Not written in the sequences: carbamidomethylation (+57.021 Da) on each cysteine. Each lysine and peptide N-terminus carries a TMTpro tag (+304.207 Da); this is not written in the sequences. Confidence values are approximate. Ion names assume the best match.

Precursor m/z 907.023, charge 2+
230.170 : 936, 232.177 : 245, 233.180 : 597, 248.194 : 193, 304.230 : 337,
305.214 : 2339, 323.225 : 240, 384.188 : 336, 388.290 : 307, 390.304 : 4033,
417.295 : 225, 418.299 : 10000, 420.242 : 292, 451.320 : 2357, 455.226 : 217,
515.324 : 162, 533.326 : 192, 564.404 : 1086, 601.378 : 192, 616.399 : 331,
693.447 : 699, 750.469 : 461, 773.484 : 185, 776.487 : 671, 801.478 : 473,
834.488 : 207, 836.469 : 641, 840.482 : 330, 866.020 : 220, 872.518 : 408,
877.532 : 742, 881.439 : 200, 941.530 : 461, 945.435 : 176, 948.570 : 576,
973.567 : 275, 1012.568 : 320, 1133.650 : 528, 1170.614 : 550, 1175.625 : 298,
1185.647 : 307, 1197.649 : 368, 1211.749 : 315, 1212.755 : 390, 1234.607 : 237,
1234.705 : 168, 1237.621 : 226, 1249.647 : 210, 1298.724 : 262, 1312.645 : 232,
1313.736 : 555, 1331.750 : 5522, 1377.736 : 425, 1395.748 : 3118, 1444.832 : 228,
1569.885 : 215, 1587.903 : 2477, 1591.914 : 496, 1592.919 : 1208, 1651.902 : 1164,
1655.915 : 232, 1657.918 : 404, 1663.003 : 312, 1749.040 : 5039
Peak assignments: 451.320 [y1+], 564.404 [y2+], 693.447 [y3+], 840.482 [y4+], 941.530 [y5+], 1012.568 [y6+], 1197.649 [y8+], 1395.748 [y10+], 418.299 [b1+], 616.399 [b3+], 801.478 [b5+], 872.518 [b6+], 973.567 [b7+], 1249.647 [b9+], 776.487 [y4-CH4SO+], 877.532 [y5-CH4SO+], 948.570 [y6-CH4SO+], 1133.650 [y8-CH4SO+], 1234.705 [y9-CH4SO+], 1331.750 [y10-CH4SO+], 1377.736 [y10-H2O+], 1185.647 [b9-CH4SO+], 1298.724 [b10-CH4SO+], 390.304 [a1+], 773.484 [a5+], 384.188 [internal PTGQ], 455.226 [internal PTGQA], 305.214 [whole tag]
Call: IPTGQATM(+15.99)ELK
Match confidence: 0.99
Modified residues: oxidation on M8
Elemental formula: C67[13C]14H139N15[15N]4O24S
Theoretical neutral mass: 1812.0312 Da
Cleavages seen: 8 of 10
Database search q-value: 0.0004
Protein's organism: Python bivittatus

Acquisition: Organism: Python bivittatus. The study asks how post-prandial cardiac hypertrophy in Burmese pythons regresses during fasting after a meal. Python ventricular tissue from several feeding timepoints (2 pythons per timepoint, 2 preparations per ventricle) was profiled by TMT-based proteomics alongside transcriptomics, and FoxO1 function was tested in cultured cardiomyocytes treated with post-fed python plasma. The sample: material: heart ventricle tissue; mixed: pooled feeding timepoints (TMT multiplex). Proteins were cut into peptides with trypsin. Instrument for these spectra: Q Exactive HF-X. These are deconvoluted peaks, so an ion of higher charge, the precursor included, can appear at its 1+ m/z.